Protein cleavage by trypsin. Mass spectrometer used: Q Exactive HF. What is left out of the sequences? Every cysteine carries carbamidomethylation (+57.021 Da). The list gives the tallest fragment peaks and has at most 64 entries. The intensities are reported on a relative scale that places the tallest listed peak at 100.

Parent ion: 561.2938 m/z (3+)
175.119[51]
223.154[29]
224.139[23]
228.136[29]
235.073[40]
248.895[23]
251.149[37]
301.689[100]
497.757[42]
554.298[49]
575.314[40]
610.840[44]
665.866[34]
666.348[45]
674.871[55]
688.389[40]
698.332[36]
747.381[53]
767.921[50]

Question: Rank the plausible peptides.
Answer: M(+15.99)SVQLLYNDALSRR (99%)

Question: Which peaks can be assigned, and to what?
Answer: 175.12 -> y1 +R | 301.69 -> y5++ | 497.76 -> y8++ +YND | 554.30 -> y9++ +L | 610.84 -> y10++ +L | 674.87 -> y11++ +Q | 767.92 -> y13++ +SV | 235.07 -> b2 +M(+15.99)S | 665.87 -> y11-H2O++ | 228.14 -> internal VQ

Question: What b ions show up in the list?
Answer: b2.

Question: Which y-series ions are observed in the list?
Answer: y1, y5, y8, y9, y10, y11 and y13.